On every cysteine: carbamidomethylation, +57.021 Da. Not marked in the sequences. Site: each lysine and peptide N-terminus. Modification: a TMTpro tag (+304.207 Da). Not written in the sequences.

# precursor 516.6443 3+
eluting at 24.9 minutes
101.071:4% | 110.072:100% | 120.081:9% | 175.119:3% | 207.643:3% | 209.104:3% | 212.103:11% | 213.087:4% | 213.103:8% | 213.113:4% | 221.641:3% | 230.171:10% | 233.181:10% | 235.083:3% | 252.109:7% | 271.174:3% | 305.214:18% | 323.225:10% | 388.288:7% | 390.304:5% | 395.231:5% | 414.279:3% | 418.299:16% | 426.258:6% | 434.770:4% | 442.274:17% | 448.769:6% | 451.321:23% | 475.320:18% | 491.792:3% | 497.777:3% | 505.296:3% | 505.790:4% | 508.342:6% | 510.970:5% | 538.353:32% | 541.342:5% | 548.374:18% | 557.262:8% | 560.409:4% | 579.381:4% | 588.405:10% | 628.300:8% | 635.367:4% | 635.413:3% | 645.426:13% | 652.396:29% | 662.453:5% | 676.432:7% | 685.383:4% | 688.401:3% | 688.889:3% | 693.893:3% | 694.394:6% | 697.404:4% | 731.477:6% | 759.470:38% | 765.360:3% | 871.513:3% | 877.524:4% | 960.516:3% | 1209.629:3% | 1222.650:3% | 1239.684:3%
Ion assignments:
* 451.32 = y1 +K
* 538.35 = y2 +S
* 652.40 = y3 +N
* 395.23 = y4++ +H
* 960.52 = y6 +GN
* 418.30 = b1 +I
* 475.32 = b2 +G
* 588.41 = b3 +I
* 645.43 = b4 +G
* 759.47 = b5 +N
* 448.77 = b6++ +H
* 505.79 = b7++ +N
* 635.37 = y3-NH3
* 390.30 = a1
* 560.41 = a3
* 731.48 = a5
* 510.97 = parent-NH3+++
* 252.11 = internal NH
* 110.07 = imm(H)
* 305.21 = cleaved tag
Putative peptide: IGIGNHNSK 0.99
Molecular formula: C55[13C]14H116N16[15N]4O19 | Monoisotopic mass: 1546.9077 Da | Mass error: +2.2 ppm | Share of listed intensity explained: 59% | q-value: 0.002 | Protein: RNA polymerase-associated protein RTF1 homolog (RTF1, Q92541) | Species: Homo sapiens | Order taken from the database: none

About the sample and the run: Species of origin: Homo sapiens. Sample details: material: cells; health: childhood B cell precursor acute lymphoblastic leukemia; extract: soluble protein after heat treatment; fraction: 57. enzyme=trypsin. These are HCD spectra acquired on Q Exactive HF.